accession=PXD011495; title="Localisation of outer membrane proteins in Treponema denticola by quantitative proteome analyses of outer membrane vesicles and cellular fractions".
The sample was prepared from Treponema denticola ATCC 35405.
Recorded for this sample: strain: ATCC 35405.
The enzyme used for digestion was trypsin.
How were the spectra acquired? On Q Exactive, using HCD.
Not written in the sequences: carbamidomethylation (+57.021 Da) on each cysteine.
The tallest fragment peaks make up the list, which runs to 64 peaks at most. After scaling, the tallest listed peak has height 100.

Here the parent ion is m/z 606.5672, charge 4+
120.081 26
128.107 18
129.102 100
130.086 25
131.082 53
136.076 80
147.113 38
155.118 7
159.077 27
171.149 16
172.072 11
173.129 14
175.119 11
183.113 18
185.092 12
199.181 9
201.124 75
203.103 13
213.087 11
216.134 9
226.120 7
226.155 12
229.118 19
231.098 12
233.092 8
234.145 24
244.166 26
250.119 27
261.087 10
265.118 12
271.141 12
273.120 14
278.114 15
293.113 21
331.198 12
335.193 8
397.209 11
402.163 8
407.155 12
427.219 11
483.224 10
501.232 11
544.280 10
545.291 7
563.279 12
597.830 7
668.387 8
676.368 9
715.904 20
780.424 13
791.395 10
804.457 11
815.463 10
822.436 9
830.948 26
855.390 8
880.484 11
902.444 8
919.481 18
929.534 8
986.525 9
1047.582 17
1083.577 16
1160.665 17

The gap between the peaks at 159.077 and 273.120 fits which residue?
Taking the difference yields 114.043, in agreement with asparagine (N), residue mass 114.043.

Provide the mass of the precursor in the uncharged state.
A neutral mass of 2422.240 Da follows from (m/z − 1.00728) × 4.

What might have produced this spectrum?
SANYEVVTEGNVIKDKLNNTSK 99%

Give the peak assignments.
{"129.102": "y1-H2O", "136.076": "imm. Y", "131.082": "a2", "147.113": "y1", "159.077": "b2", "830.948": "y15^2", "130.086": "y1-NH3", "234.145": "y2", "715.904": "y13^2", "919.481": "y8", "1047.582": "y9", "1160.665": "y10", "273.120": "b3", "780.424": "y14^2", "407.155": "NYE internal", "271.141": "GNV internal", "563.279": "y5", "880.484": "y16^2", "804.457": "y7", "216.134": "y2-H2O", "676.368": "y6", "822.436": "y15-NH3^2", "335.193": "y3", "402.163": "TEGN internal"}
Likely co-fragmented peptide: KPSLEIFYSK, 2+, precursor 606.34. Ions: b2 226.155, y3 397.209, y4 544.280, b7 815.463, y8 986.525, y9 1083.577